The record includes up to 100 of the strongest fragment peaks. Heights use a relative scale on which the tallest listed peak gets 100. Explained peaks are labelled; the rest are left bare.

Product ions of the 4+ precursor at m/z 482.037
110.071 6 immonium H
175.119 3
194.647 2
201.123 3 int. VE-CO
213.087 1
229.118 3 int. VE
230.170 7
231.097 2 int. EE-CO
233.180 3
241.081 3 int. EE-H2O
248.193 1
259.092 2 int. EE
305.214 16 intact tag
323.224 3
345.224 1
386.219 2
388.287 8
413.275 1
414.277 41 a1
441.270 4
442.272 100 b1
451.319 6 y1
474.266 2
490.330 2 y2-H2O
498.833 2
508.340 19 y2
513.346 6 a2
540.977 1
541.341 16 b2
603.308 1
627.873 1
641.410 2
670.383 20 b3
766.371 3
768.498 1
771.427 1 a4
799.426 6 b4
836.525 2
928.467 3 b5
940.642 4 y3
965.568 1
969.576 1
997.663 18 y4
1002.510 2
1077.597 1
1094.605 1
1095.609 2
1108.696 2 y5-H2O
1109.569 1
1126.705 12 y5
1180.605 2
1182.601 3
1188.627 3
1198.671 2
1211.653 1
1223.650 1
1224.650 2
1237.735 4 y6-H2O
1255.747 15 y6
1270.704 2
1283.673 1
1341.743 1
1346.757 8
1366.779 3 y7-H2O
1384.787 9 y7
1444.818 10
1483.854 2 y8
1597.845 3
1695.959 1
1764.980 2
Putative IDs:
- (+304.21)-HVEEEGK(+304.21)GK(+304.21) (secure, 99%)
Molecular formula: C66[13C]21H144N16[15N]6O25 | Calculated mass: 1924.1200 Da | Intensity explained: 76% | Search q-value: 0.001 | Precursor neutral mass: 1924.119 Da

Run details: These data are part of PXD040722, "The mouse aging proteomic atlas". Material from Mus musculus was analysed. Sample conditions: strain: C57BL/6J; genotype: wild type; mixed in run: ages 6, 15, 24 and 30 months. For digestion, trypsin was used. The peptides were measured on Orbitrap Fusion Lumos.